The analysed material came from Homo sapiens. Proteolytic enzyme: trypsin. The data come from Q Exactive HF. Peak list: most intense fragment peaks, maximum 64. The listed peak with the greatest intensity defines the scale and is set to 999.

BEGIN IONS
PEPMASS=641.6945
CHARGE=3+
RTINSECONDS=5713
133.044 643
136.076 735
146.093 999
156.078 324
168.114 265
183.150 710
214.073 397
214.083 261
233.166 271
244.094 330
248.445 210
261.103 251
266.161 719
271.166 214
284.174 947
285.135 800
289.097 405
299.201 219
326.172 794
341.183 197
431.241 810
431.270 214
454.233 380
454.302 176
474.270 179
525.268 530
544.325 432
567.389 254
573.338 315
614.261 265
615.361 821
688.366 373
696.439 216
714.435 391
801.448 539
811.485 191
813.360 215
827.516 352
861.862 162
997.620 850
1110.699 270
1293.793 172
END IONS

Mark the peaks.
y2	284.174
y9	997.620
y5	615.361
y3	431.241
int PLD	326.172
y2-H2O	266.161
immonium C(cam)	133.044
int PLDQA	525.268
y4	544.325
b2	289.097
y6	714.435
int PLDQ	454.233
y7	827.516
y10	1110.699
b5	614.261
a2	261.103
b7	813.360

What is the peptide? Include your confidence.
[Carbamidomethyl]-AC[Carbamidomethyl]PLDQAIGLLVAIFHK
Probability correct: 0.90

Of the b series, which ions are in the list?
b2, b5 and b7.

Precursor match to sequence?
Theoretical m/z = 641.6889, thus error = +8.8 ppm.

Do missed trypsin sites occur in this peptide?
None present.

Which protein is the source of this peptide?
Protein S100-A6 (S100A6, P06703), residues 2 to 18.